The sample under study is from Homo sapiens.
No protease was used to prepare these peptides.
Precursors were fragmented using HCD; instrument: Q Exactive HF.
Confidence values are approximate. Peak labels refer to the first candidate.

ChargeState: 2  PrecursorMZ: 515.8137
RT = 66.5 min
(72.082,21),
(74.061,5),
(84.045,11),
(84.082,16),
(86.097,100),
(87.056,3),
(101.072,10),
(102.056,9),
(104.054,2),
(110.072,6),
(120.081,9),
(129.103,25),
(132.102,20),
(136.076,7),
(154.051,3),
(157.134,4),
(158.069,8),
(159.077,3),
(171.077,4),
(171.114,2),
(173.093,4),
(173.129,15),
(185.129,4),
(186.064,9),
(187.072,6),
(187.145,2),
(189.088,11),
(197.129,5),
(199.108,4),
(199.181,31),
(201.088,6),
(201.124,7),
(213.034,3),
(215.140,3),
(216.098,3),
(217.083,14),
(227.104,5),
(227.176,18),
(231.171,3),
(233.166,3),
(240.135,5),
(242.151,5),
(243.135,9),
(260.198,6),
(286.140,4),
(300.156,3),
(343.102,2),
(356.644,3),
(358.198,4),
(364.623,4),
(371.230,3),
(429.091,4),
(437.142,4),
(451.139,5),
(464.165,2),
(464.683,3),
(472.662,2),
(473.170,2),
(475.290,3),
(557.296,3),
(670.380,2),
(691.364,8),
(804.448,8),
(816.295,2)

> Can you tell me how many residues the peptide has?
It has 9 residues.

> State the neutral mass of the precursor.
Subtract 1.00728 from the m/z and multiply the result by 2: 1029.613 Da.

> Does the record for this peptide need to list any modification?
No modification to report.

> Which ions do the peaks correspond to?
mz,ion
84.045,E-H2O immonium
84.082,K-NH3 immonium
86.097,L/I immonium
101.072,Q immonium
102.056,E immonium
132.102,y1
199.181,a2
227.176,b2
260.198,y2
371.230,y3-NH3
475.290,y4
691.364,y6
804.448,y7

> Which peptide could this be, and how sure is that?
LLISESQKL
Certainty: firm

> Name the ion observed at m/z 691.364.
The ion y6 accounts for m/z 691.364: the last 6 residues (SESQKL), charge 1+.

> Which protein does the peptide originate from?
Zinc finger protein 346 (ZNF346, Q9UL40), residues 81 to 89.

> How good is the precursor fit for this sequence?
Compared with the calculated m/z (515.8108), the error amounts to +5.7 ppm.

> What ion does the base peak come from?
The ion L/I immonium accounts for m/z 86.097: the immonium ion of leucine or isoleucine.